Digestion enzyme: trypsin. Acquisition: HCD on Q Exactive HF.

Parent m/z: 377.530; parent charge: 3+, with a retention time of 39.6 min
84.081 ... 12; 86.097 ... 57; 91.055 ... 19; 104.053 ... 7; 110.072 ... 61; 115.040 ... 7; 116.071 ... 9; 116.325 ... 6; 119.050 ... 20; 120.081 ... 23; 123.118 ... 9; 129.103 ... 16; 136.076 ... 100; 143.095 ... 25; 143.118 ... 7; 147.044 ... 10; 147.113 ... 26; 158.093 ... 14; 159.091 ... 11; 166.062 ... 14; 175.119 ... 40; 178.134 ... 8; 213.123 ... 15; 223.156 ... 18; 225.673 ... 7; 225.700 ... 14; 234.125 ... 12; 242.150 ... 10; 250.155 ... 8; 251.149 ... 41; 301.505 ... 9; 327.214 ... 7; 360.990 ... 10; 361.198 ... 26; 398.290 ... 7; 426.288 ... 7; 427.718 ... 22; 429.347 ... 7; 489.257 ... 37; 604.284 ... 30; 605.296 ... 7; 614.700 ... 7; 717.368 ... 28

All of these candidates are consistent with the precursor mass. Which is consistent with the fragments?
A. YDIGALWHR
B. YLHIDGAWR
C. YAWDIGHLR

(B)
b and y ions matched: 1 for A, 6 for B and 1 for C.

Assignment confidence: near certain, 99%
Matched peaks: 175.119: y1 | 361.198: y2 | 489.257: y4 | 604.284: y5 | 717.368: y6 | 427.718: y7^2 | 158.093: y1-17 | 223.156: internal LH-28 | 251.149: internal LH | 86.097: L/I immonium | 110.072: H immonium | 136.076: Y immonium | 159.091: W immonium